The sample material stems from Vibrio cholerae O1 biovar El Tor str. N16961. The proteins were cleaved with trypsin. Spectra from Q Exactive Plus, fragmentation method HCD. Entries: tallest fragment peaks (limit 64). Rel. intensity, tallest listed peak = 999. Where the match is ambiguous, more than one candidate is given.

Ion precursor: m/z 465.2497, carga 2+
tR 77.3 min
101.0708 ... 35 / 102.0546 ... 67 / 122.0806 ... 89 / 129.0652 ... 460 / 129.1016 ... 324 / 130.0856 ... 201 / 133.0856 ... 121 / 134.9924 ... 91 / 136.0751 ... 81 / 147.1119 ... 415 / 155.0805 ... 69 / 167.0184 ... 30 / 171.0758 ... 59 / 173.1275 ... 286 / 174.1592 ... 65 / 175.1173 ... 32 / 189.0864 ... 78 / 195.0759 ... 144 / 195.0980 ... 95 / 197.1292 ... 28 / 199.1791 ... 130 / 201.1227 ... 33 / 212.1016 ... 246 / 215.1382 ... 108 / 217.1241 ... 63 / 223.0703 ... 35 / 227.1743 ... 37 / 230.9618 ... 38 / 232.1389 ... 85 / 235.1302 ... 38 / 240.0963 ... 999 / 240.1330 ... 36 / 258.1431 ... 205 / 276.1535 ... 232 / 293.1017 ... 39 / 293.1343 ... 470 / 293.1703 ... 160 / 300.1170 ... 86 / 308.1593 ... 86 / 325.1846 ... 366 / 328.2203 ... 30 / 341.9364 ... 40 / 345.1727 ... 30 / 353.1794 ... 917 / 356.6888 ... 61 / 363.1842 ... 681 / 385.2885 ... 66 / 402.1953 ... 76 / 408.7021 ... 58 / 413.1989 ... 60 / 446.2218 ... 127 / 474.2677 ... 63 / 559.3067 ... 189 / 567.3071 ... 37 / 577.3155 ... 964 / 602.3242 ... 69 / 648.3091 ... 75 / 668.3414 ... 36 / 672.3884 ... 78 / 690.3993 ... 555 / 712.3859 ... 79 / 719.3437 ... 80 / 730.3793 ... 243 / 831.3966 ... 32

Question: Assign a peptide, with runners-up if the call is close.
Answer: [-17.0265]-QQLLTSEK
Chance of being right: 0.99

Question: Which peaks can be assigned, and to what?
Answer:
147.1119  y1
276.1535  y2
363.1842  y3
577.3155  y5
690.3993  y6
240.0963  b2
353.1794  b3
567.3071  b5
129.1016  y1-H2O
130.0856  y1-NH3
258.1431  y2-H2O
345.1727  y3-H2O
446.2218  y4-H2O
559.3067  y5-H2O
672.3884  y6-H2O
223.0703  b2-NH3
212.1016  a2
325.1846  a3
171.0758  internal TS-H2O
189.0864  internal TS
197.1292  internal LT-H2O
199.1791  internal LL-CO
215.1382  internal LT
227.1743  internal LL
328.2203  internal LLT
101.0708  Imm-Q
102.0546  Imm-E